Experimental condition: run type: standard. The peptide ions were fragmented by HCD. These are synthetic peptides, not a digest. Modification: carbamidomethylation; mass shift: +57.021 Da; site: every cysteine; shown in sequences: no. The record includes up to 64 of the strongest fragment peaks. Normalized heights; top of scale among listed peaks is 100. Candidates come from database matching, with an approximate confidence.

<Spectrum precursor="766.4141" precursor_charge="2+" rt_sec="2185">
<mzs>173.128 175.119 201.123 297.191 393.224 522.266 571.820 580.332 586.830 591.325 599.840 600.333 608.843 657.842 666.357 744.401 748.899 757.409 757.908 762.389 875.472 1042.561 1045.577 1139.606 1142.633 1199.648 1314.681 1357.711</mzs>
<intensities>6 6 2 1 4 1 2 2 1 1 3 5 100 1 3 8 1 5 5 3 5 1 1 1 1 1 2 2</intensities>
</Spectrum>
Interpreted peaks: 175.119: y1 +R | 393.224: y3 +AF | 522.266: y4 +E | 580.332: y10++ | 608.843: y11++ +G | 666.357: y12++ +D | 201.123: b2 +TV | 1139.606: b11 | 1357.711: b13 +AF | 762.389: y6-NH3 | 875.472: y7-NH3 | 1045.577: y9-NH3 | 1142.633: y10-NH3 | 571.820: y10-NH3++ | 1199.648: y11-NH3 | 599.840: y11-H2O++ | 600.333: y11-NH3++ | 1314.681: y12-NH3 | 657.842: y12-NH3++ | 173.128: a2 | 757.409: parent-H2O++ | 757.908: parent-NH3++
Best match: TVDGPGILTREAFR
How sure: probable
Modified residues: none; Molecular formula: C67H110N20O21; Calculated mass: 1530.8154 Da; Share of listed intensity explained: 92%; Bonds covered: 6 of 13